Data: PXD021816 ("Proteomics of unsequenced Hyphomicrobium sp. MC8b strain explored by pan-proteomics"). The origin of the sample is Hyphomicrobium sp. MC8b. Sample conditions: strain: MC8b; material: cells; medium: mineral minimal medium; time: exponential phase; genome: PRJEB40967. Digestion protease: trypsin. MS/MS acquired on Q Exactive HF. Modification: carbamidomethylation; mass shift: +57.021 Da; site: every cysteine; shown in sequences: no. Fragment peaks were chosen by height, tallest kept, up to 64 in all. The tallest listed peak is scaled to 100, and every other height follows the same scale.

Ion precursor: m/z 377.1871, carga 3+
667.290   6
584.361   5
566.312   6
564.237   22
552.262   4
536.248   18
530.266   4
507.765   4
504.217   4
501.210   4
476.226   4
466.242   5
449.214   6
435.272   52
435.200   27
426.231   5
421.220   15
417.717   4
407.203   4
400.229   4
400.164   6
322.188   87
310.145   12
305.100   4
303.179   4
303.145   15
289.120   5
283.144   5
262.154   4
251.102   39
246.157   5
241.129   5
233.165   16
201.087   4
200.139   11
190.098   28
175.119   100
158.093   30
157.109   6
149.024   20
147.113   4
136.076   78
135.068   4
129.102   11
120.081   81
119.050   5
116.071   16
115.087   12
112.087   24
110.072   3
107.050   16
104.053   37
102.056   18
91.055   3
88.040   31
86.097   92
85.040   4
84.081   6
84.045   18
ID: DYREMLFR
Conf.: confident, 99%
Calculated mass: 1128.5386 Da
Backbone bonds with an ion: 7 of 7
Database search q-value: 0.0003
Ion assignments:
175.119 y1+
86.097 imm. L/I
322.188 y2+
120.081 imm. F
136.076 imm. Y
435.272 y3+
251.102 a2+
104.053 imm. M
88.040 a1+
158.093 y1-NH3+
435.200 b3+
112.087 imm. R-NH3
564.237 b4+
536.248 a4+
84.045 imm. E-H2O
102.056 imm. E
449.214 internal YRE
566.312 y4+
157.109 y1-H2O+
426.231 y6++
507.765 y7++
417.717 y6-NH3++
407.203 a3+